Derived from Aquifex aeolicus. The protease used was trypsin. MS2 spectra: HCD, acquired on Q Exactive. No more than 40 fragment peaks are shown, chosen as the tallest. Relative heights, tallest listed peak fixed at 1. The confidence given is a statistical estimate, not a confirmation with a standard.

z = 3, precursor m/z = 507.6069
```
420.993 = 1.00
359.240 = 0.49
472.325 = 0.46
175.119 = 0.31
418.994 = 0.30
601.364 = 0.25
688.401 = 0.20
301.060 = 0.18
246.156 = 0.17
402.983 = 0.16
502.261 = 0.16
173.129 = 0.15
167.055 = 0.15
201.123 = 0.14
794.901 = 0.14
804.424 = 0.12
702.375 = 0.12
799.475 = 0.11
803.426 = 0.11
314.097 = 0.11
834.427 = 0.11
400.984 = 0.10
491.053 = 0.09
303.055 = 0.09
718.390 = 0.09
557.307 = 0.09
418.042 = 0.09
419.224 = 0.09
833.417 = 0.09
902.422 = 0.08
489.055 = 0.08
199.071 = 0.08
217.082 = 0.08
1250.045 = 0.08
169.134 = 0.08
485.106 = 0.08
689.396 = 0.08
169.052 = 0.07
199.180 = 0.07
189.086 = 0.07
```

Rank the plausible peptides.
KLNFSQDSEILAR
Confidence in the match: 0.99
Other possibilities: none in contention

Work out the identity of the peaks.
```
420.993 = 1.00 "?"
359.240 = 0.49 "y3"
472.325 = 0.46 "y4"
175.119 = 0.31 "y1"
418.994 = 0.30 "?"
601.364 = 0.25 "y5"
688.401 = 0.20 "y6"
301.060 = 0.18 "?"
246.156 = 0.17 "y2"
402.983 = 0.16 "?"
502.261 = 0.16 "?"
173.129 = 0.15 "?"
167.055 = 0.15 "?"
201.123 = 0.14 "?"
794.901 = 0.14 "?"
804.424 = 0.12 "?"
702.375 = 0.12 "?"
799.475 = 0.11 "?"
803.426 = 0.11 "y7"
314.097 = 0.11 "?"
834.427 = 0.11 "?"
400.984 = 0.10 "?"
491.053 = 0.09 "?"
303.055 = 0.09 "?"
718.390 = 0.09 "b6"
557.307 = 0.09 "?"
418.042 = 0.09 "?"
419.224 = 0.09 "?"
833.417 = 0.09 "b7"
902.422 = 0.08 "?"
489.055 = 0.08 "?"
199.071 = 0.08 "?"
217.082 = 0.08 "?"
1250.045 = 0.08 "?"
169.134 = 0.08 "?"
485.106 = 0.08 "?"
689.396 = 0.08 "?"
169.052 = 0.07 "?"
199.180 = 0.07 "?"
189.086 = 0.07 "?"
```

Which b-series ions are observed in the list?
b6 and b7.

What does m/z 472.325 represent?
The ion y4 accounts for m/z 472.325: the last 4 residues (ILAR), charge 1+.

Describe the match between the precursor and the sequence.
We calculate m/z 507.6071, so the error is -0.4 ppm.